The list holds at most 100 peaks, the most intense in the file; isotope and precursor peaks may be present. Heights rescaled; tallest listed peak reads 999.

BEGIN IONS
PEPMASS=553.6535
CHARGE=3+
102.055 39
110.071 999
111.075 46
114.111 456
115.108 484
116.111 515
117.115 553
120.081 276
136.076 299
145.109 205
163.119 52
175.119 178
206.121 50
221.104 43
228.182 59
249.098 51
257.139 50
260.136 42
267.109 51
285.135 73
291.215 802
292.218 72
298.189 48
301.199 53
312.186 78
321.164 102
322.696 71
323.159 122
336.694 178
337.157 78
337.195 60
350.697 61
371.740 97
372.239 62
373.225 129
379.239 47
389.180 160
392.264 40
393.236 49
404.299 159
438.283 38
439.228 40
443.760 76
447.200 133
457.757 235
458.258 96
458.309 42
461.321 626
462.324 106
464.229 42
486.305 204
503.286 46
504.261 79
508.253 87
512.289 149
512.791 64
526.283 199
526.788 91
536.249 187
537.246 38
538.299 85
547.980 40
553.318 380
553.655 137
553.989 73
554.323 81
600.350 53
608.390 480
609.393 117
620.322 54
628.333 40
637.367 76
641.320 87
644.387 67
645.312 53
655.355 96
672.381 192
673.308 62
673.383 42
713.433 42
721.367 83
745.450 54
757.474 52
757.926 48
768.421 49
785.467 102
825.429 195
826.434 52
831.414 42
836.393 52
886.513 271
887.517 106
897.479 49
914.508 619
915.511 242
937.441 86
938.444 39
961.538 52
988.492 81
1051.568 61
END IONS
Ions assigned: 102.055 (imm E); 110.071 (imm H); 111.075 (imm H M+1); 114.111 (reporter ion); 115.108 (reporter ion); 116.111 (reporter ion); 117.115 (reporter ion); 120.081 (imm F); 145.109 (cleaved tag); 249.098 (internal EH-H2O); 257.139 (internal HF-CO); 267.109 (internal EH); 285.135 (internal HF); 291.215 (y1); 292.218 (y1 M+1); 336.694 (b4²⁺); 337.195 (b4²⁺ M+1); 373.225 (y5²⁺); 393.236 (b5²⁺); 404.299 (y2); 457.757 (b6²⁺); 458.258 (b6²⁺ M+1); 461.321 (y3); 462.324 (y3 M+1); 526.283 (b7²⁺); 526.788 (b7²⁺ M+1); 547.980 (prec-NH3³⁺); 553.655 (prec³⁺); 553.989 (prec³⁺ M+1); 554.323 (prec³⁺ M+2); 608.390 (y4); 609.393 (y4 M+1); 628.333 (b9²⁺); 644.387 (a4); 655.355 (b4-NH3); 672.381 (b4); 673.383 (b4 M+1); 745.450 (y5); 757.474 (a5); 785.467 (b5); 886.513 (a6); 887.517 (a6 M+1); 897.479 (b6-NH3); 914.508 (b6); 915.511 (b6 M+1); 1051.568 (b7)
Call: [iTRAQ4plex]-IREEIEHFGIK[iTRAQ4plex]
Confidence: 0.99
Mods: an iTRAQ 4-plex tag on the N-terminus and an iTRAQ 4-plex tag on K11
Formula: C70[13C]6H123N19[15N]2O20
Monoisotopic mass: 1657.9395 Da
Precursor mass error: -0.5 ppm
From protein: Septin-4 (Septin4, P28661)
Protein positions: 306-316
Protein's organism: Mus musculus
Residues whose order the peaks leave open: I1-E4

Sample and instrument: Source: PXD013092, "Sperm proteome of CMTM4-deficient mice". organism=Mus musculus. The sample: material: sperm; itraq mix: Cmtm4 knockout and wild type. Proteins were proteolysed with trypsin. The experiment used Q Exactive as its mass spectrometer.